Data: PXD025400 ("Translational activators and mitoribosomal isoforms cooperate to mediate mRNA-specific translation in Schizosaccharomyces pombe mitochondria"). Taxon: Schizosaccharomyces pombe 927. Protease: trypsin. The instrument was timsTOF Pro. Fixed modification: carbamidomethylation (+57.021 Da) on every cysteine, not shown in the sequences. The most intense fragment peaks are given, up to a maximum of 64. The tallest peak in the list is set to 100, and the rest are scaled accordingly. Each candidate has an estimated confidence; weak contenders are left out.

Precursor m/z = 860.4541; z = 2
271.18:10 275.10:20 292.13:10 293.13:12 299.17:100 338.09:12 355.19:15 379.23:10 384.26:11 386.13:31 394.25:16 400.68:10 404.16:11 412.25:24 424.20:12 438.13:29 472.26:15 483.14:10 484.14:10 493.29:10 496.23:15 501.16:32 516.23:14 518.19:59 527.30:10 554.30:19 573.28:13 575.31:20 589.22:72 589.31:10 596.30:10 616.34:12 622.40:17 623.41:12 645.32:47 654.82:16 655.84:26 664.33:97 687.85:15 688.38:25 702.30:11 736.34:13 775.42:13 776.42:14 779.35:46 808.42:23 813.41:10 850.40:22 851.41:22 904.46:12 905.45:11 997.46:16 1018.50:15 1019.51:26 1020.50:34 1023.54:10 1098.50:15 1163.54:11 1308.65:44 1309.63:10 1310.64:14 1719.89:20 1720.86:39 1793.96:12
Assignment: QGLLPLTFADPAAYDK, probability 99%
PTMs: none; Molecular formula: C80H122N18O24; Calculated monoisotopic mass: 1718.8879 Da; Precursor mass error: +3.3 ppm; Intensity explained: 39%; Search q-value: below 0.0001; From protein: Aconitate hydratase, mitochondrial (SPAC24C9.06c, O13966); Observed mass: 1718.894 Da; Residues whose order the peaks leave open: Q1-L3, P5-L6, P11-A12, A13-K16
Fragment assignments: 271.18 a(3), 299.17 b(3), 384.26 a(4), 394.25 b(4)-H2O, 412.25 b(4), 496.23 y(4), 622.40 b(6), 645.32 int. PLTFAD, 654.82 y(12)²⁺, 664.33 y(6), 779.35 y(7), 850.40 y(8), 851.41 y(8)+i, 997.46 y(9), 1098.50 y(10), 1308.65 y(12), 1719.89 precursor